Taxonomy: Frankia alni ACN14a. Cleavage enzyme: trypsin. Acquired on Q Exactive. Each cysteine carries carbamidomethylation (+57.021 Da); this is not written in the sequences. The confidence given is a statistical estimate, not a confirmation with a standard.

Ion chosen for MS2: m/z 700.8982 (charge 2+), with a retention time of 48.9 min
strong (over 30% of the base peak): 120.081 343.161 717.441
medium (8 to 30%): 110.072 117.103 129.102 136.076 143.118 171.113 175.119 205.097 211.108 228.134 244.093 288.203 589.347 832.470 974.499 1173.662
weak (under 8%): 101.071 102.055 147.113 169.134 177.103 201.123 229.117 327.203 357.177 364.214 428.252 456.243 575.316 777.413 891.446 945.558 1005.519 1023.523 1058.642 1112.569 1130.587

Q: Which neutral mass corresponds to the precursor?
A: The value is 1399.782 Da, the product of (m/z − 1.00728) and 2.

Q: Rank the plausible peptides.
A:
  VQDLLDPGIFRK, secure, 99%

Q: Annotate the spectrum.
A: y1 (147.113), y6 (717.441), y7 (832.470), y8 (945.558), y9 (1058.642), y10 (1173.662), b2 (228.134), b3 (343.161), b4 (456.243), y1-H2O (129.102), b2-NH3 (211.108), a4 (428.252), int. GI-CO (143.118), int. GI (171.113), int. DL-CO (201.123), int. DL (229.117), int. QD (244.093), int. QDL (357.177), imm. Q (101.071), imm. F (120.081)